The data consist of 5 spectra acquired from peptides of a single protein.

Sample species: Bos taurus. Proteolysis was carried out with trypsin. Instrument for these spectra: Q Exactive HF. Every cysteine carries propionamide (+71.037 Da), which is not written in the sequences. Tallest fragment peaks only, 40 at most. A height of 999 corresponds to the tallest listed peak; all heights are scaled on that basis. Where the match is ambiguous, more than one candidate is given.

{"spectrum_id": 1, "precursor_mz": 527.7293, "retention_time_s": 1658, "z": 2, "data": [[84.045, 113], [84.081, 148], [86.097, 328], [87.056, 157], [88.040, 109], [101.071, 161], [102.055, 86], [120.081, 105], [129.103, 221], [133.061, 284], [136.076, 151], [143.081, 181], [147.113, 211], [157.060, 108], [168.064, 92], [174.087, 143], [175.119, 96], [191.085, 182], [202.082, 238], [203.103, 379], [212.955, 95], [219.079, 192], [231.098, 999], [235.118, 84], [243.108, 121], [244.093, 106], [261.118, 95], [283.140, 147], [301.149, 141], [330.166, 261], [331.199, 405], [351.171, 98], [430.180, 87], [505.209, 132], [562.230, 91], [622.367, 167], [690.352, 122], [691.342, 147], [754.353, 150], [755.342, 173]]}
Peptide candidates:
  TEVYGPM(ox)QN: very likely, 95%
Annotated peaks: {"E-H2O immonium": 84.05, "N immonium": 87.06, "Q immonium": 101.07, "E immonium": 102.06, "y1": 133.06, "Y immonium": 136.08, "a2": 203.10, "b2": 231.10, "y2-H2O": 243.11, "y2-NH3": 244.09, "y2": 261.12, "b3": 330.17, "y4": 505.21, "y5": 562.23}

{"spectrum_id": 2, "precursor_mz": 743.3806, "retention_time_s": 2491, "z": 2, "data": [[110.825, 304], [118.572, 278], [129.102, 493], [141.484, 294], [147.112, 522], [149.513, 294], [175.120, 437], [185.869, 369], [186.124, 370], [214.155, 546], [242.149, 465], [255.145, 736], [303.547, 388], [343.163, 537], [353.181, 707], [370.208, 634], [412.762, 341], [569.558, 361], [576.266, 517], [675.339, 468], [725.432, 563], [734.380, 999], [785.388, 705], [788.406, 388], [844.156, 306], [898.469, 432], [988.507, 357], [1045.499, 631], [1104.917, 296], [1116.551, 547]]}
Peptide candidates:
  QLQQAELVNEADK: near certain, 99%
Annotated peaks: {"y1-H2O": 129.10, "y1": 147.11, "a2": 214.16, "b2": 242.15, "internal VNE": 343.16, "b3-NH3": 353.18, "b3": 370.21, "y5": 576.27, "y6": 675.34, "parent-H2O^2+": 734.38, "y7": 788.41, "y9": 988.51, "y10": 1116.55}

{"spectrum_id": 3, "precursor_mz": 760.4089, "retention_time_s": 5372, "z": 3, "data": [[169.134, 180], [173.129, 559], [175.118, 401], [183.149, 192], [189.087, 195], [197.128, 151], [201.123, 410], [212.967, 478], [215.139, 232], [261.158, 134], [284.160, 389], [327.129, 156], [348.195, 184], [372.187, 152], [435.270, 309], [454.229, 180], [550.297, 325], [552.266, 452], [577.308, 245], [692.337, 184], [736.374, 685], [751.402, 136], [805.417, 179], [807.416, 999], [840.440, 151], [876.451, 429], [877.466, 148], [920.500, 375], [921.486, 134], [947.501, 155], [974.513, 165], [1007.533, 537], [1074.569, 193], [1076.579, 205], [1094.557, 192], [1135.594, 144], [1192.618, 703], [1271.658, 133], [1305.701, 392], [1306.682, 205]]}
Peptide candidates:
  STITSIASNVIGQSLAWDFIR: near certain, 99%
Annotated peaks: {"internal SI-CO": 173.13, "y1": 175.12, "b2": 189.09, "internal TI-H2O": 197.13, "internal SI": 201.12, "internal TI": 215.14, "internal FI": 261.16, "b3-H2O": 284.16, "internal ASNV": 372.19, "y3": 435.27, "y4": 550.30, "y5": 736.37, "y13-NH3^2+": 751.40, "y6": 807.42, "y7": 920.50, "b10": 974.51, "y8": 1007.53, "y9": 1135.59, "y10": 1192.62, "y11": 1305.70}

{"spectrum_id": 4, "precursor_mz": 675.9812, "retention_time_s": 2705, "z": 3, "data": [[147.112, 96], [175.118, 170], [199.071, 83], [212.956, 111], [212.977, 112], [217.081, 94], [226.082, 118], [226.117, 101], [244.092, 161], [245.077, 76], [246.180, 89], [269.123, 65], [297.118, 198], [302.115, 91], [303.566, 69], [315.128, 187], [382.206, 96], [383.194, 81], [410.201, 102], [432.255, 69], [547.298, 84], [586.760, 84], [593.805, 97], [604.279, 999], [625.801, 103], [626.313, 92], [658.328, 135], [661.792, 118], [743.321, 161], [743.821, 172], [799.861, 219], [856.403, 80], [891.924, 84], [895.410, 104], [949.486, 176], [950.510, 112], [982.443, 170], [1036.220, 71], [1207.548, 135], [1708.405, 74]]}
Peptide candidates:
  ENALLYDPQSSSSSN(deam)KER: very likely, 95%
Annotated peaks: {"y1": 175.12, "b2-H2O": 226.08, "internal PQ": 226.12, "b2": 244.09, "b3-H2O": 297.12, "b3": 315.13, "b4-H2O": 410.20, "y3": 432.26, "y11^2+": 604.28, "y12^2+": 661.79, "y13^2+": 743.32, "y13^2+ M+1": 743.82, "y14^2+": 799.86, "y15^2+": 856.40, "y16^2+": 891.92, "y8": 895.41, "y9": 982.44, "y11": 1207.55}

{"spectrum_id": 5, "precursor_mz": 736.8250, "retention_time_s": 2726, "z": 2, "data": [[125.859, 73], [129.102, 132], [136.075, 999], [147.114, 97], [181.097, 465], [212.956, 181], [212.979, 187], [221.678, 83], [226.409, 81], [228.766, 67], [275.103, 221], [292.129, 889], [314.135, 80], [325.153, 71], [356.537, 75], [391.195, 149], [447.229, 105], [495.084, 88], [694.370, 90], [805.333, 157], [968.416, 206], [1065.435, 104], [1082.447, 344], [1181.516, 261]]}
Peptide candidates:
  YQVNYDENNWK: near certain, 99%
Annotated peaks: {"y1-H2O": 129.10, "Y immonium": 136.08, "y1": 147.11, "b2-NH3": 275.10, "b2": 292.13, "b3": 391.20, "y3": 447.23, "y6": 805.33, "y7": 968.42, "y8-NH3": 1065.44, "y8": 1082.45, "y9": 1181.52}

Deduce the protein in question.
Aminopeptidase N (ANPEP, P79098).

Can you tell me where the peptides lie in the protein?
ENALLYDPQSSSSSNKER (361-378), YQVNYDENNWK (629-639), TEVYGPMQN (711-719), QLQQAELVNEADK (814-826), STITSIASNVIGQSLAWDFIR (860-880).

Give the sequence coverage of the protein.
covered=72; length=965 residues; coverage=7%